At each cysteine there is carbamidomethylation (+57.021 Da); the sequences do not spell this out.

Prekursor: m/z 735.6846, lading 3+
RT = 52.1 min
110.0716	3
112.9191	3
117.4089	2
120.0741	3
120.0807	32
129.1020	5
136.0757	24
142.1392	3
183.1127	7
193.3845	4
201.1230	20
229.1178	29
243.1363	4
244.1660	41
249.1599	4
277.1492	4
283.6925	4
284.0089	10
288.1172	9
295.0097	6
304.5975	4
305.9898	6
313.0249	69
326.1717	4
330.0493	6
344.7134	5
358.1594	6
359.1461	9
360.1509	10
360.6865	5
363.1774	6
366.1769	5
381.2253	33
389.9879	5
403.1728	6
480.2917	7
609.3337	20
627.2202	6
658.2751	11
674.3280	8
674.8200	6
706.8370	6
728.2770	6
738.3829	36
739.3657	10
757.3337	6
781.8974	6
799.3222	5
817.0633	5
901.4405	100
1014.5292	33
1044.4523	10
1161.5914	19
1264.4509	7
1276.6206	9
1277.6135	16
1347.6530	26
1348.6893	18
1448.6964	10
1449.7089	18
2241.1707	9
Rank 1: IDNGDELTADFLYEEVHPK, probability 0.99
PTMs: none
Formula: C98H145N23O35
Calculated monoisotopic mass: 2204.0273 Da
Error: +2.1 ppm
Share of listed intensity explained: 64%
Source protein: Twinfilin-1 (TWF1, Q12792)
Position in protein: 297-315
Species: Homo sapiens
Fragment matches: 110.07 immonium H | 120.08 immonium F | 129.10 y(1)-H2O | 136.08 immonium Y | 201.12 a(2) | 229.12 b(2) | 244.17 y(2) | 288.12 int TAD | 358.16 int DEL | 360.69 y(6)-H2O++ | 366.18 int EVH | 381.23 y(3) | 480.29 y(4) | 609.33 y(5) | 627.22 b(6)-NH3 | 674.33 y(11)++ | 738.38 y(6) | 757.33 b(7) | 901.44 y(7) | 1014.53 y(8) | 1044.45 b(10) | 1161.59 y(9) | 1276.62 y(10) | 1347.65 y(11) | 1448.70 y(12) | 1449.71 y(12) M+1

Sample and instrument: Species sampled: Homo sapiens. Frag. method: HCD.